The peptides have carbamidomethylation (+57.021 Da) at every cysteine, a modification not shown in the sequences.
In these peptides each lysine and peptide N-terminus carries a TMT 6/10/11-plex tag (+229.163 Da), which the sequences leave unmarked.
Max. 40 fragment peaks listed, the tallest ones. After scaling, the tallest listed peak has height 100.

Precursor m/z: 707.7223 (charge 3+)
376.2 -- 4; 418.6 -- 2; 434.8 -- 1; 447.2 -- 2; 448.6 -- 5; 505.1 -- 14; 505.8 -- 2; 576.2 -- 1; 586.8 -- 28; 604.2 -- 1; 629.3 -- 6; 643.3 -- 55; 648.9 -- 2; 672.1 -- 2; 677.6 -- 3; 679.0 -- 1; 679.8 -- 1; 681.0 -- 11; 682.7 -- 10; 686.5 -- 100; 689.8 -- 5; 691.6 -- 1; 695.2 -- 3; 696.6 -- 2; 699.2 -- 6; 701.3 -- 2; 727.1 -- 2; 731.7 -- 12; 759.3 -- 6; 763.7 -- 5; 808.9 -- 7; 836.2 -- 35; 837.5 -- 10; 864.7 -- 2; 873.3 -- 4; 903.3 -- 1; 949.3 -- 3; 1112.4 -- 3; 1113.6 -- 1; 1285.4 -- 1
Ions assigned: 376.2 = y1+, 447.2 = y2+, 836.2 = y5+, 418.6 = y5++, 949.3 = y6+, 1112.4 = y7+, 759.3 = b5+, 448.6 = b6++, 505.1 = b7++, 586.8 = b8++, 643.3 = b9++, 837.5 = b12++, 873.3 = b13++, 682.7 = b10-H2O++
Best hit: GNWATHIYIPYEAK (0.99)
Mods: only the fixed ones
Elemental formula: C95[13C]8H151N21[15N]2O25
Precursor error: -0.5 ppm
Cleavages seen: 7 of 13
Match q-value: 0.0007
Order not shown by the fragments: G1-T5, P10-E12

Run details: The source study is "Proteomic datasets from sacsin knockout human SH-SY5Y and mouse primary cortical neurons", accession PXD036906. Species: Mus musculus. Enzyme used for proteolysis: trypsin. Fragmentation type: CID. Low-resolution MS/MS; allow 0.5 m/z on fragment masses.